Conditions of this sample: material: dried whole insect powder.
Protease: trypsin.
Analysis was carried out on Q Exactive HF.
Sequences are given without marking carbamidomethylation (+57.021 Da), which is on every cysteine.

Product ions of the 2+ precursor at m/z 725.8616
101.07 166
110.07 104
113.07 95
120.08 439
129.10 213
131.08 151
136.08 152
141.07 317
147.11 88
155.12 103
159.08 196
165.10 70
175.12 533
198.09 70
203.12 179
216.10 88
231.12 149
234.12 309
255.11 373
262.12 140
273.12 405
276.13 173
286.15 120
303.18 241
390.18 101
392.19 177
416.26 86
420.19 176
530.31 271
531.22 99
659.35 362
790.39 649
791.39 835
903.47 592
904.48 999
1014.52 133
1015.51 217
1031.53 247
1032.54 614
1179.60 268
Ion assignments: y_1 +R (175.12); y_2 +Q (303.18); y_3 +I (416.26); y_4 +N (530.31); y_5 +E (659.35); y_6 +M (790.39); y_7 +L (903.47); y_8 +Q (1031.53); b_2 +GT (159.08); b_3 +N (273.12); b_4 +F (420.19); y_2-NH3 (286.15); y_8-NH3 (1014.52); b_2-H2O (141.07); b_3-H2O (255.11); b_5-NH3 (531.22); a_2 (131.08); a_4 (392.19); internal-TN-H2O (198.09); internal-TN (216.10); internal-NF-CO (234.12); internal-NF (262.12); internal-FQ (276.13); internal-NFQ (390.18); immonium Q (101.07); immonium F (120.08)
Best candidate: GTNFQLMENIQR
Certainty: 99%
PTMs: none
Elemental formula: C61H99N19O20S
Precursor mass error: +3.6 ppm
Matched intensity: 62%
Cleavages seen: 10 of 11
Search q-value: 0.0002
Precursor neutral mass: 1449.709 Da